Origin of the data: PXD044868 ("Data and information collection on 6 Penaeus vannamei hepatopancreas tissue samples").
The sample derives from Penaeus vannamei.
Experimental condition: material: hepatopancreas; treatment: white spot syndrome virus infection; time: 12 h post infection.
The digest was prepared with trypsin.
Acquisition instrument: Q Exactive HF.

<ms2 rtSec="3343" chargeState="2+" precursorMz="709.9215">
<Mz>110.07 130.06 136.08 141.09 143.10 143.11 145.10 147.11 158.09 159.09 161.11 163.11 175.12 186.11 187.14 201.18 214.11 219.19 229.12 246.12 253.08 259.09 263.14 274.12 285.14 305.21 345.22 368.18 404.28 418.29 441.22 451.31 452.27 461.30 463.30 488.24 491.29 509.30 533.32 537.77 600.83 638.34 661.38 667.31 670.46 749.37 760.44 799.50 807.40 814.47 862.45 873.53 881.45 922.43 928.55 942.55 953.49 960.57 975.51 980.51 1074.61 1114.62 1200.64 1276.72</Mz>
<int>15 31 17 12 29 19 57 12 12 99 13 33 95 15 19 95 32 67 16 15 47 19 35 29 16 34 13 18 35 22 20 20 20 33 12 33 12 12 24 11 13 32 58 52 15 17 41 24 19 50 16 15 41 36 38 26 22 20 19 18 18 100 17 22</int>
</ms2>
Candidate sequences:
1. [+304.2054]-WEEILVAVR | 0.99
PTMs: an iTRAQ 8-plex tag on the N-terminus | Molecular formula: C59[13C]7H107N16[15N]O17 | Matched intensity: 20% | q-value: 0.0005 | Protein match: Putative DNA polymerase V-like (C7M84_002136, A0A3R7P9B7) | Residues: 369-377 | Species: Penaeus vannamei | Neutral mass: 1417.828 Da | Residues the ladder does not order: L5-V6, A7-V8
Annotation:
| m/z | ion |
|---|---|
| 158.09 | y1-NH3 |
| 159.09 | immonium W |
| 175.12 | y1 |
| 345.22 | y3 |
| 463.30 | a1 |
| 491.29 | b1 |
| 670.46 | y6 |
| 749.37 | b3 |
| 799.50 | y7 |
| 862.45 | b4 |
| 928.55 | y8 |
| 1074.61 | b6 |